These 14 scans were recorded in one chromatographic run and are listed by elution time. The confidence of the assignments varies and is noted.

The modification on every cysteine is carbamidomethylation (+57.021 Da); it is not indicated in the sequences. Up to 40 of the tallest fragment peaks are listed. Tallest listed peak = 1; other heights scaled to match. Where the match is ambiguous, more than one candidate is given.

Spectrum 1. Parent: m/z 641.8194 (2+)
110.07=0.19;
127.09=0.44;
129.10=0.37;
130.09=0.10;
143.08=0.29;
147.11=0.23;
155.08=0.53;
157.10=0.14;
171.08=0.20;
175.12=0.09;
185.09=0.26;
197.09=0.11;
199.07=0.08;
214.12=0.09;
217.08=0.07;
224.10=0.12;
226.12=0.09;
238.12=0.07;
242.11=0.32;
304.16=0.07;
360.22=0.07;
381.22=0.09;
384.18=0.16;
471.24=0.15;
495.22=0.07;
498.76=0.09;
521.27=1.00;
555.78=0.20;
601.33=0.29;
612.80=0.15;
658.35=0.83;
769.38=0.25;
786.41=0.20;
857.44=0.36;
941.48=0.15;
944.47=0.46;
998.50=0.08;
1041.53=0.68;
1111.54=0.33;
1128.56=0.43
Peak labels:
147.11	y1 +K
360.22	y3 +NV
601.33	y6 +PGS
658.35	y7 +G
786.41	y8 +Q
857.44	y9 +A
944.47	y10 +S
1041.53	y11 +P
521.27	y11^2+
1128.56	y12 +S
155.08	b2 +GP
242.11	b3 +S
129.10	y1-H2O
130.09	y1-NH3
769.38	y8-NH3
555.78	y12-H2O^2+
224.10	b3-H2O
127.09	a2
214.12	a3
157.10	internal PS-CO
185.09	internal PS
384.18	internal PSAQ
Candidate sequences: {"GPSPSAQGPGSNVK": "90%"}
PTMs: none; Backbone bonds with an ion: 9 of 13; From protein: Ras-related protein Rab-1A (LOC116302738, A0A6P8ILU8); Measured neutral mass: 1281.624 Da

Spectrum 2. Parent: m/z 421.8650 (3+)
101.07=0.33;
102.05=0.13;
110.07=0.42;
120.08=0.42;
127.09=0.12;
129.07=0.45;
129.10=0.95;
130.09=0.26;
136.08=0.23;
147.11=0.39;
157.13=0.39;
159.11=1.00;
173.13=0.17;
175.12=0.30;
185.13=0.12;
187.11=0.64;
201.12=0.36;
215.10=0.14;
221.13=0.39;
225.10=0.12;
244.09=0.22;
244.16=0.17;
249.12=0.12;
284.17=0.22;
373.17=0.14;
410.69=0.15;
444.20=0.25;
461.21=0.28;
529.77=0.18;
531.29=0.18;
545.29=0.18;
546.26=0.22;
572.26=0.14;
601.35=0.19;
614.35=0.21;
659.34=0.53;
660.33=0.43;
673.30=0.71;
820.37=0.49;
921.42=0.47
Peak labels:
147.11	y1 +K
284.17	y2 +H
572.26	y4 +QC
673.30	y5 +T
410.69	y6^2+ +F
921.42	y7 +T
461.21	y7^2+
129.07	b2 +AG
244.09	b3 +D
820.37	b8
129.10	y1-H2O
130.09	y1-NH3
101.07	a2
173.13	internal VT-CO
187.11	internal DV-CO
201.12	internal VT
215.10	internal DV
221.13	internal TF-CO
249.12	internal TF
373.17	internal GDVT
110.07	immonium H
120.08	immonium F
Candidate sequences: {"AGDVTFTQCHK": "99%"}
PTMs: only the fixed ones; Backbone bonds with an ion: 9 of 10; From protein: Serine-arginine protein 55-like (LOC116306158, A0A6P8IXE9); Measured neutral mass: 1262.573 Da

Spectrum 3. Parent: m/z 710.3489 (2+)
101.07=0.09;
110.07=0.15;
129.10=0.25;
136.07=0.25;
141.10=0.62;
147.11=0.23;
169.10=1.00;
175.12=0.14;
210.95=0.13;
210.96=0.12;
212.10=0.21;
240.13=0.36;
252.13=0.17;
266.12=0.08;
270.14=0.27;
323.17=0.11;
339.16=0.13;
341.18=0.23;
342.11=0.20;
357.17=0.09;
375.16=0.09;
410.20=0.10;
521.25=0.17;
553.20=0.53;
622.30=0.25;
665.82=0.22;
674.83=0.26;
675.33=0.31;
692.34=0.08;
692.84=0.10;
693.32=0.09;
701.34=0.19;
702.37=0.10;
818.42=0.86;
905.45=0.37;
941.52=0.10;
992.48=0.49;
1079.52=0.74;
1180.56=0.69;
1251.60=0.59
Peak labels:
147.11	y1 +K
521.25	y5
622.30	y6 +T
818.42	y8 +PV
905.45	y9 +S
992.48	y10 +S
1079.52	y11 +S
1180.56	y12 +T
1251.60	y13 +A
674.83	y14^2+ +P
169.10	b2 +AP
240.13	b3 +A
341.18	b4 +T
129.10	y1-H2O
665.82	y14-H2O^2+
323.17	b4-H2O
410.20	b5-H2O
141.10	a2
701.34	precursor-H2O^2+
252.13	internal PAT-H2O
270.14	internal PAT
357.17	internal PATS
675.33	y14^2+ iso1
Candidate sequences: {"APATSSSPVTSASEK": "99%"}
PTMs: none; Backbone bonds with an ion: 10 of 14; From protein: Elongation factor 1-delta-like isoform X1 (LOC116290423, A0A6P8HL25); Measured neutral mass: 1418.683 Da

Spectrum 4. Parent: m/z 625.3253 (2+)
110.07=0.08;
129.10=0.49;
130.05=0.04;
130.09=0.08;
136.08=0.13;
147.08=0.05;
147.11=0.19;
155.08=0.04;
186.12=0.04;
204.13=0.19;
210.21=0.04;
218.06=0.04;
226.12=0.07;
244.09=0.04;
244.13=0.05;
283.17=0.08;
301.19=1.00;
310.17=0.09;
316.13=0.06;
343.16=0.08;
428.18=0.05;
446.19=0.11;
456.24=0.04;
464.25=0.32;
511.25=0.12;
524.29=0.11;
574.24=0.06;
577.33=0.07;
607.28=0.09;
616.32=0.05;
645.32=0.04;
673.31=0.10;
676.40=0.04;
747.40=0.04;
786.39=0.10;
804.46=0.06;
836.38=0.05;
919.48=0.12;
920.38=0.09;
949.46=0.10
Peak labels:
147.11	y1 +K
204.13	y2 +G
301.19	y3 +P
464.25	y4 +Y
577.33	y5 +I
676.40	y6 +V
804.46	y7 +Q
919.48	y8 +D
524.29	y9^2+ +K
446.19	b4
574.24	b5 +Q
673.31	b6 +V
786.39	b7 +I
949.46	b8 +Y
129.10	y1-H2O
130.09	y1-NH3
186.12	y2-H2O
283.17	y3-H2O
428.18	b4-H2O
645.32	a6
616.32	precursor-H2O^2+
155.08	internal PG
244.09	internal DQ
244.13	internal DK
343.16	internal DQV
456.24	internal DQVI
136.08	immonium Y
Candidate sequences: {"SDKDQVIYPGK": "99%"}
PTMs: none; Backbone bonds with an ion: 9 of 10; From protein: Alanine--glyoxylate aminotransferase (LOC116301113, A0A6P8IH56); Measured neutral mass: 1248.636 Da

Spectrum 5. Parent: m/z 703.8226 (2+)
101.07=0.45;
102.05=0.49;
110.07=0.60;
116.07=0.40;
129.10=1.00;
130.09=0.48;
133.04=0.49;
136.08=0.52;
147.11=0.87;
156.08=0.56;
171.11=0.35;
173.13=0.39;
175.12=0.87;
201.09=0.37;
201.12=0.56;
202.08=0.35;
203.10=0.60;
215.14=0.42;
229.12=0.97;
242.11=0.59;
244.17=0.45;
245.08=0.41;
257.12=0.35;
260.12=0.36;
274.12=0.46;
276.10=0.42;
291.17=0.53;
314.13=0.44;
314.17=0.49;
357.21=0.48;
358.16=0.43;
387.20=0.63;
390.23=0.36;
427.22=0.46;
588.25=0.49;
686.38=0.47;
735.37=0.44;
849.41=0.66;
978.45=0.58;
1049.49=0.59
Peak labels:
147.11	y1 +K
735.37	y7
849.41	y8 +N
978.45	y9 +E
1049.49	y10 +A
229.12	b2 +LD
358.16	b3 +E
129.10	y1-H2O
130.09	y1-NH3
201.12	a2
102.05	immonium E
Candidate sequences: {"LDEAENSGDMVVK": "90%"}
PTMs: none; Backbone bonds with an ion: 6 of 12; From protein: Succinate--CoA ligase [ADP-forming] subunit beta, mitochondrial (LOC116286396, A0A6P8GWZ0); Measured neutral mass: 1405.631 Da

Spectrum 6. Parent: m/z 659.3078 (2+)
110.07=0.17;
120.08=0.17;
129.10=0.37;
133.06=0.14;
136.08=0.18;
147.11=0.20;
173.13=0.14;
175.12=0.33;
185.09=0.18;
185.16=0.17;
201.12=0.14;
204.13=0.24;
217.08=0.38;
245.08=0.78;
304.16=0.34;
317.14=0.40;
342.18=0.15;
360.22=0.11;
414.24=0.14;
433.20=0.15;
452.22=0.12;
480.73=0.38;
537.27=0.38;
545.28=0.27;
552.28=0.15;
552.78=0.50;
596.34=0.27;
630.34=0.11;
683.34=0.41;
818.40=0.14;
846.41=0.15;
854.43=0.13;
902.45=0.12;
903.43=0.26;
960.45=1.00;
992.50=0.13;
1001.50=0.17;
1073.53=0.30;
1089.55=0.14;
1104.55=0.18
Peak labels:
175.12	y1 +R
304.16	y2 +E
433.20	y3 +E
683.34	y5 +HL
342.18	y5^2+
846.41	y6 +Y
903.43	y7 +G
452.22	y7^2+
960.45	y8 +G
480.73	y8^2+
1073.53	y9 +L
537.27	y9^2+
245.08	b2 +DE
217.08	a2
110.07	immonium H
136.08	immonium Y
Candidate sequences: {"DELGGYHLEER": "99%"}
PTMs: none; Backbone bonds with an ion: 8 of 10; From protein: Guanylate cyclase (LOC116296150, A0A6P8HXB2); Measured neutral mass: 1316.601 Da

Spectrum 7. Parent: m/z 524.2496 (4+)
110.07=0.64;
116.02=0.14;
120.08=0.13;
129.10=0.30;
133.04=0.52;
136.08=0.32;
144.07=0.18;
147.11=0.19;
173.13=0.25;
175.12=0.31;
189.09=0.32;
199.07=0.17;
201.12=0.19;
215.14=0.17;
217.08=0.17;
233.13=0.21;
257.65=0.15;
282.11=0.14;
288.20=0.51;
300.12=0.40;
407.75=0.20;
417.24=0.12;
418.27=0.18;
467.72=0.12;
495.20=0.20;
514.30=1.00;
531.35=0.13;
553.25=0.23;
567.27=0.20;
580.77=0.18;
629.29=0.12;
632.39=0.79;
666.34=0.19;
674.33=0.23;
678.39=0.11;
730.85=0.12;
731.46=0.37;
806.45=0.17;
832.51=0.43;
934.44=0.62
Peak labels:
175.12	y1 +R
288.20	y2 +L
417.24	y3 +E
514.30	y4 +P
257.65	y4^2+
674.33	y5 +C
934.44	y7 +PY
467.72	y7^2+
553.25	b5
666.34	b6 +I
580.77	b10^2+
629.29	b11^2+ +P
129.10	a2
495.20	internal PMHE
110.07	immonium H
133.04	immonium C(cam)
136.08	immonium Y
Candidate sequences: {"VGVCHIPMHEPYCPELR": "99%"}
PTMs: only the fixed ones; Backbone bonds with an ion: 9 of 16; From protein: S-methyl-5'-thioadenosine phosphorylase (LOC116299159, A0A6P8I522); Measured neutral mass: 2092.969 Da

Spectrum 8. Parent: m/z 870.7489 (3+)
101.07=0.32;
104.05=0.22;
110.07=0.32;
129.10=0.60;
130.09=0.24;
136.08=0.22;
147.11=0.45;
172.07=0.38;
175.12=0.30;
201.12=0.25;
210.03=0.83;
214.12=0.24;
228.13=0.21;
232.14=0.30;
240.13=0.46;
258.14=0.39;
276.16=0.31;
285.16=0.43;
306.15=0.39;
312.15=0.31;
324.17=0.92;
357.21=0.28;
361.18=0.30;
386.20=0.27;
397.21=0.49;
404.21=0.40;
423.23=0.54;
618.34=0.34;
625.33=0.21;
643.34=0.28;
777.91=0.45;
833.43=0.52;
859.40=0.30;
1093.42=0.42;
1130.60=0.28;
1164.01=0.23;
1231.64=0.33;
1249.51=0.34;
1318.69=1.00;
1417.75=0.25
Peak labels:
147.11	y1 +K
276.16	y2 +E
404.21	y3 +Q
618.34	y5 +TL
833.43	y7 +SQ
258.14	b2 +EK
357.21	b3 +V
129.10	y1-H2O
130.09	y1-NH3
386.20	y3-H2O
240.13	b2-H2O
101.07	immonium Q
104.05	immonium M
Candidate sequences: {"EKVTELSMSLNDSNNNSQTLQEK as its M+1 isotope": "40%", "EKVTELSMSLNDSNNN(+0.98)SQTLQEK": "20%", "EKVTELSMSLN(+0.98)DSNNNSQTLQEK": "15%", "EKVTELSMSLNDSN(+0.98)NNSQTLQEK": "10%", "anything else": "15%"}
From protein: Rootletin-like isoform X1 (LOC116290534, A0A6P8HCS5); Measured neutral mass: 2609.225 Da (M+1 peak)

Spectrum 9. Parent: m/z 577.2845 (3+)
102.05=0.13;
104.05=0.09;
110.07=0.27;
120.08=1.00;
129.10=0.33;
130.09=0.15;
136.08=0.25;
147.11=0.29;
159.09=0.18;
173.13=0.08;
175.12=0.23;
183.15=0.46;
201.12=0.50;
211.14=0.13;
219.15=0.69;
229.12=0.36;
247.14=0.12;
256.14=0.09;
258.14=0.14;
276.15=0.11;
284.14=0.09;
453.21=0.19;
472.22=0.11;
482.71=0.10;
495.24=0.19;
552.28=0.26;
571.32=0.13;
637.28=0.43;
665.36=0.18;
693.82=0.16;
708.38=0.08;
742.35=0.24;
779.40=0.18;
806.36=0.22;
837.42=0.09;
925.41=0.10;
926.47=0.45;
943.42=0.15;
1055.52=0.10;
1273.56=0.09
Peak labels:
147.11	y1 +K
276.15	y2 +E
806.36	y7
943.42	y8 +H
472.22	y8^2+
1273.56	y11 +SGW
637.28	y11^2+
693.82	y12^2+ +I
742.35	y13^2+ +P
495.24	y13^3+
247.14	b2 +FV
129.10	y1-H2O
130.09	y1-NH3
258.14	y2-H2O
925.41	y8-H2O
219.15	a2
173.13	internal IS-CO
183.15	internal PI-CO
201.12	internal IS
211.14	internal PI
102.05	immonium E
104.05	immonium M
110.07	immonium H
120.08	immonium F
159.09	immonium W
Candidate sequences: {"FVPISGWHGDNMLEK": "99%"}
PTMs: none; Backbone bonds with an ion: 7 of 14; From protein: Elongation factor 1-alpha (LOC116294151, A0A6P8HMH9); Measured neutral mass: 1728.832 Da

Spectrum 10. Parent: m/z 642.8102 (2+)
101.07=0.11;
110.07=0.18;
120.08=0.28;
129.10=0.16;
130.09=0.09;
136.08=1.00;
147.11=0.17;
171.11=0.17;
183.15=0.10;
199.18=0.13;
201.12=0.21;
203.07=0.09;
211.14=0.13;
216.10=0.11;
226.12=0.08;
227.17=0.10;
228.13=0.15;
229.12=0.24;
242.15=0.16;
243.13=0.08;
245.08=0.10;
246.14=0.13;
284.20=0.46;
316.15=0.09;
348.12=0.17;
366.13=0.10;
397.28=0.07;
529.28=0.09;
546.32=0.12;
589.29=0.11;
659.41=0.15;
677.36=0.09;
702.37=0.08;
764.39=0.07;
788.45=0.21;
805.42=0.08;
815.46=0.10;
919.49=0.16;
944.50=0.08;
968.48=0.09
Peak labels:
147.11	y1 +K
546.32	y5
659.41	y6 +L
788.45	y7 +E
919.49	y8 +M
203.07	b2 +DS
366.13	b3 +Y
129.10	y1-H2O
130.09	y1-NH3
348.12	b3-H2O
136.08	immonium Y
Candidate sequences: {"DSYMELTANLK": "99%"}
PTMs: none; Backbone bonds with an ion: 6 of 10; From protein: Programmed cell death 6-interacting protein-like (LOC116298363, A0A6P8IB78); Measured neutral mass: 1283.606 Da

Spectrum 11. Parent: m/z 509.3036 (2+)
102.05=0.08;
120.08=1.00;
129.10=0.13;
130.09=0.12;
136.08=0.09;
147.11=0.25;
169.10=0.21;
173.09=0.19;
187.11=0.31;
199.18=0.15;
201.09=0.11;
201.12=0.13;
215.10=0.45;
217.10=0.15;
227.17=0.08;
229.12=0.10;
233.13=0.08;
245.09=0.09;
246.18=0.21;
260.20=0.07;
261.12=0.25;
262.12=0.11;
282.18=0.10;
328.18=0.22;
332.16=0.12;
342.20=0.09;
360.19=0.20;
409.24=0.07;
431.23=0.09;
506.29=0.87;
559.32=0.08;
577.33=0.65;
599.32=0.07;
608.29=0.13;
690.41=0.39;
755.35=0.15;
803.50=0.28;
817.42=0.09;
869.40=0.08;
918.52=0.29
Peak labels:
147.11	y1 +K
246.18	y2 +V
409.24	y3 +Y
506.29	y4 +P
577.33	y5 +A
690.41	y6 +L
803.50	y7 +L
918.52	y8 +D
215.10	b2 +VD
328.18	b3 +L
129.10	y1-H2O
130.09	y1-NH3
187.11	a2
169.10	internal AP
199.18	internal LL-CO
201.12	internal DL-CO
227.17	internal LL
229.12	internal DL
233.13	internal PY-CO
261.12	internal PY
282.18	internal LAP
332.16	internal APY
342.20	internal DLL
360.19	internal PYV
431.23	internal APYV
136.08	immonium Y
Candidate sequences: {"VDLLAPYVK": "99%"}
PTMs: none; Backbone bonds with an ion: 8 of 8; From protein: ATP synthase subunit beta (LOC116305101, A0A6P8IV21); Measured neutral mass: 1016.593 Da

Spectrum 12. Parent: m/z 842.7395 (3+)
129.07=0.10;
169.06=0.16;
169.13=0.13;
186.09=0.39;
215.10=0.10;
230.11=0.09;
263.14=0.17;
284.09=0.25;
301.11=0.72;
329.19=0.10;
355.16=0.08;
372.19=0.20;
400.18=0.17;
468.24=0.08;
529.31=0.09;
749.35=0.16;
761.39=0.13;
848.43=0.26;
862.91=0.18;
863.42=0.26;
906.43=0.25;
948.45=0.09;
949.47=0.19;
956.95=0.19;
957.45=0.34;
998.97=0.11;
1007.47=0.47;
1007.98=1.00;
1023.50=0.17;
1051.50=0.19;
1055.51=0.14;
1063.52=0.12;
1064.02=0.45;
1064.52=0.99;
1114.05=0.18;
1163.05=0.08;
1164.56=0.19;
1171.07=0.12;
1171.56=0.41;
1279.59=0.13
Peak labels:
329.19	y3 +GPR
529.31	y5 +TV
761.39	y7 +TM
848.43	y8 +S
949.47	y9 +T
1063.52	y10 +N
1164.56	y11 +T
749.35	y14^2+ +PVD(+21.98)
862.91	y17^2+ +GGI
906.43	y18^2+ +S
956.95	y19^2+ +T
1007.47	y20^2+ +T
1064.02	y21^2+ +L
1171.07	y23^2+ +DV
186.09	b2 +GQ
301.11	b3 +D
400.18	b4 +V
998.97	y20-NH3^2+
169.06	b2-NH3
284.09	b3-NH3
372.19	a4
215.10	internal DV
863.42	y17^2+ iso1
957.45	y19^2+ iso1
1007.98	y20^2+ iso1
1064.52	y21^2+ iso1
Candidate sequences: {"GQDVLTTSGGIPVDTNTSTMTVGPR + a sodium ion in place of a proton (+21.982 Da) (site open)": "90%"}
From protein: Catalase (LOC116300772, A0A6P8IFP3); Measured neutral mass: 2525.197 Da

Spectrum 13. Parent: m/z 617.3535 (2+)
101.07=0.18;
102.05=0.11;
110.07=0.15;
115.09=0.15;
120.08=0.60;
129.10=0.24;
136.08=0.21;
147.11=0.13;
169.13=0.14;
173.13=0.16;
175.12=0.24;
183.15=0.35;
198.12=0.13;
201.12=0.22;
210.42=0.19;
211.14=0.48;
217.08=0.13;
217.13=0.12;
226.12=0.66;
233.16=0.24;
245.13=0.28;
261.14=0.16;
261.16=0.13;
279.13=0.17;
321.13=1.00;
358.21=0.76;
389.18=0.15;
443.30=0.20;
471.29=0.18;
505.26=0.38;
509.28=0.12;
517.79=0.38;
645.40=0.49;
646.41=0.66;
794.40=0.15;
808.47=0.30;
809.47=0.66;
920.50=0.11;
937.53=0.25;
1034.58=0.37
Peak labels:
175.12	y1 +R
645.40	y5
808.47	y6 +Y
201.12	b2 +IS
173.13	a2
101.07	immonium Q
120.08	immonium F
136.08	immonium Y
Candidate sequences: {"ISPQYPFLLR": "70%", "anything else": "30%"}
Measured neutral mass: 1232.692 Da

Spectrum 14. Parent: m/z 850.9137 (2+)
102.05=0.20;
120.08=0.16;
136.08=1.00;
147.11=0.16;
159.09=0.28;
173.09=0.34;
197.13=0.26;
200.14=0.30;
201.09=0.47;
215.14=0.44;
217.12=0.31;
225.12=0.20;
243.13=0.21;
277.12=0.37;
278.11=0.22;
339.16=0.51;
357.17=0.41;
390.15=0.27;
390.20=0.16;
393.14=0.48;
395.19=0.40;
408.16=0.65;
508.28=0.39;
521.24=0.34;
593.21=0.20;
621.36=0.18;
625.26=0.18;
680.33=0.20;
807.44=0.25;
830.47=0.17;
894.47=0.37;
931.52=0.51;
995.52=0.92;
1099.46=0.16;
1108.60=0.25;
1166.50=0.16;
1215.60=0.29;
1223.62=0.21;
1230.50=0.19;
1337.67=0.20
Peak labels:
147.11	y1 +K
395.19	y3 +M(+15.99)T
508.28	y4 +L
621.36	y5 +L
807.44	y6 +W
894.47	y7 +S
995.52	y8 +T
1108.60	y9 +I
1223.62	y10 +D
1337.67	y11 +N
201.09	b2 +AE
593.21	b5 +YND
830.47	y7-CH4SO
931.52	y8-CH4SO
173.09	a2
197.13	internal IT-H2O
215.14	internal IT
278.11	internal YN
393.14	internal YND
102.05	immonium E
136.08	immonium Y
159.09	immonium W
Candidate sequences: {"AEYNDITSWLLM(+15.99)TK": "99%"}
PTMs: oxidation on M12; Backbone bonds with an ion: 11 of 13; From protein: Spectrin beta chain (LOC116290061, A0A6P8HCV3); Measured neutral mass: 1699.813 Da

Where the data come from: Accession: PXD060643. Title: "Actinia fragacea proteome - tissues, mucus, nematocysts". The sample was prepared from Actinia fragacea. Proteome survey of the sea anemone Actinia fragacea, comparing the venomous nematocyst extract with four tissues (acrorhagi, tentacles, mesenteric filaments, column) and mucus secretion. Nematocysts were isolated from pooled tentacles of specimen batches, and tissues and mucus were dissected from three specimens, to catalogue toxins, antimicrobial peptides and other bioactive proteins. Protease: trypsin. Instrument for these spectra: Q Exactive HF.